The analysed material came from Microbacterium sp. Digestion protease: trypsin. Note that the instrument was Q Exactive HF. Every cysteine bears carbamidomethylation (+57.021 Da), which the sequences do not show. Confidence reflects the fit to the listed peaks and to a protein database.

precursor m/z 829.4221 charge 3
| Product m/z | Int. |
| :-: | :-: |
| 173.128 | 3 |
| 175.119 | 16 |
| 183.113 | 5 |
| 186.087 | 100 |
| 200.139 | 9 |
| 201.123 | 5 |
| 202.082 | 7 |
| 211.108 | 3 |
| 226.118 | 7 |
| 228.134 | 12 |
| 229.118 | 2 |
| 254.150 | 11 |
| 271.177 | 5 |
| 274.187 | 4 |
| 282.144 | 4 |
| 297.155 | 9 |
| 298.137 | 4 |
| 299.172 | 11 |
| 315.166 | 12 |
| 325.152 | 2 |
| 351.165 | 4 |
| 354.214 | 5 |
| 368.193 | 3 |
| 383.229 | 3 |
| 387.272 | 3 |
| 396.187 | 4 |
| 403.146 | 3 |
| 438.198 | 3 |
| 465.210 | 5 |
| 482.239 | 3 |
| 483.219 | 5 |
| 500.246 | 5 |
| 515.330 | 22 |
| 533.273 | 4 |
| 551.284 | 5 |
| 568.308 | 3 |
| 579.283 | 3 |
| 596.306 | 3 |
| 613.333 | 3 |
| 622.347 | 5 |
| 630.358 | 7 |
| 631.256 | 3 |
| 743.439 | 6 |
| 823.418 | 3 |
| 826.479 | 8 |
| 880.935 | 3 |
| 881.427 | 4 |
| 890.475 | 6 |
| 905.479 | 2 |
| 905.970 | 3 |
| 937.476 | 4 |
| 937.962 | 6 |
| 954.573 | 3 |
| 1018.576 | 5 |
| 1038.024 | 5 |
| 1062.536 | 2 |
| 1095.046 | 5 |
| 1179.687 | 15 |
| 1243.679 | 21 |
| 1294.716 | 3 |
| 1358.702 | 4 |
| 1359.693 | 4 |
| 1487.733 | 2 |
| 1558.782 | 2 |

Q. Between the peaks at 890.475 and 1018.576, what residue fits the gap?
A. Observed 128.101, residue mass 128.095, matched to lysine (K).

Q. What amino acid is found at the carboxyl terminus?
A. R, that is, arginine.

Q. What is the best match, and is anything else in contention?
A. ANINSLLDSAEDPQKM(ox)IDQLVR
Match confidence: 99%

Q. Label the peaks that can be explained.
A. 175.119 y1, 274.187 y2, 387.272 y3, 515.330 y4, 630.358 y5, 743.439 y6, 890.475 y7, 1018.576 y8, 1243.679 y10, 622.347 y10++, 1358.702 y11, 1487.733 y12, 1558.782 y13, 823.418 y14++, 880.935 y15++, 937.476 y16++, 186.087 b2, 299.172 b3, 500.246 b5, 613.333 b6, 826.479 y7-CH4SO, 954.573 y8-CH4SO, 1179.687 y10-CH4SO, 1294.716 y11-CH4SO, 282.144 b3-NH3, 396.187 b4-NH3, 482.239 b5-H2O, 483.219 b5-NH3, 596.306 b6-NH3, 271.177 a3, 173.128 internal SL-CO, 183.113 internal SL-H2O, 200.139 internal NI-CO, 201.123 internal SL, 202.082 internal NS, 226.118 internal PQ, 228.134 internal NI, 229.118 internal LD, 297.155 internal INS-H2O, 315.166 internal INS, 354.214 internal PQK, 403.146 internal DSAE

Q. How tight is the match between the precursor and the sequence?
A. The calculated value is m/z 829.4234, and the resulting error is -1.5 ppm.